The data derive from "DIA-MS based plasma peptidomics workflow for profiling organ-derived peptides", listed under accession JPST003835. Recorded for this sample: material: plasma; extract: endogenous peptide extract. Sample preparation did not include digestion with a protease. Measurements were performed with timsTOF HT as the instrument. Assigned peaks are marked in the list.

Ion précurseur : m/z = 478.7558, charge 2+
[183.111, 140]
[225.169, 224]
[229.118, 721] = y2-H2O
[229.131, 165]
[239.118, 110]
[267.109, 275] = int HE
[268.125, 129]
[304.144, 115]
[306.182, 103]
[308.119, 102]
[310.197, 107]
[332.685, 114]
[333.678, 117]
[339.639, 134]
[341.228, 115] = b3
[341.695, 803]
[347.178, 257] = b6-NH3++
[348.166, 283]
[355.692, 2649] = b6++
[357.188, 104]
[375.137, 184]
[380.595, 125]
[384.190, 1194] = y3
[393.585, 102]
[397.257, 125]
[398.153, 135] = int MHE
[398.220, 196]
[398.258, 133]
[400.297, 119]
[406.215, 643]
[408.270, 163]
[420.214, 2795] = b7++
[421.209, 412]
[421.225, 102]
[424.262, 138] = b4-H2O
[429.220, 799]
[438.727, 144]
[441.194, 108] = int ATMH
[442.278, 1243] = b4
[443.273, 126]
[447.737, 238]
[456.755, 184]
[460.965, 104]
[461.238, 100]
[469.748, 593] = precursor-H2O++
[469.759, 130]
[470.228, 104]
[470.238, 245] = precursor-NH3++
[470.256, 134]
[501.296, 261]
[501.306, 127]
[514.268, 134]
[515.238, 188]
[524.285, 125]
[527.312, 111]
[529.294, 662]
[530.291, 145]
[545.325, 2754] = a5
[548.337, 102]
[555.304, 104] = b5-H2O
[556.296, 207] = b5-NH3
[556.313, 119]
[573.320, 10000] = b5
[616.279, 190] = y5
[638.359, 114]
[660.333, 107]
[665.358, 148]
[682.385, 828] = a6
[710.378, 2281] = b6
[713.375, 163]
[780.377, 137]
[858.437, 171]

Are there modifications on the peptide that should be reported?
No, none to report.

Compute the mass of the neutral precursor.
955.497 Da. Working: subtract the proton mass 1.00728 from the m/z, then multiply by 2.

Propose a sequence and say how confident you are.
RIATMHEV
Conf.: 0.98